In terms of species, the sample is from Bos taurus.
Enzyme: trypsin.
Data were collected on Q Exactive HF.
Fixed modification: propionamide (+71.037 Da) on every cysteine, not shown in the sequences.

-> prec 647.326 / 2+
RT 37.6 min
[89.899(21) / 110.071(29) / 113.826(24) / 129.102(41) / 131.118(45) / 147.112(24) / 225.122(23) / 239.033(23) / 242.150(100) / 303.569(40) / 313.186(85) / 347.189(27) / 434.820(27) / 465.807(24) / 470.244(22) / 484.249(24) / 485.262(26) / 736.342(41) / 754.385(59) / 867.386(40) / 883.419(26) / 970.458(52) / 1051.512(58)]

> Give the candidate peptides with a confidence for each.
(pyro)-QLVSEGNVHAEK
Posterior probability: 99%

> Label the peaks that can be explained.
754.39 is y7; 1051.51 is y10-H2O; 970.46 is y9; 129.10 is y1-H2O; 110.07 is Imm-H; 347.19 is y3; 883.42 is y8; 484.25 is y4; 147.11 is y1; 225.12 is b2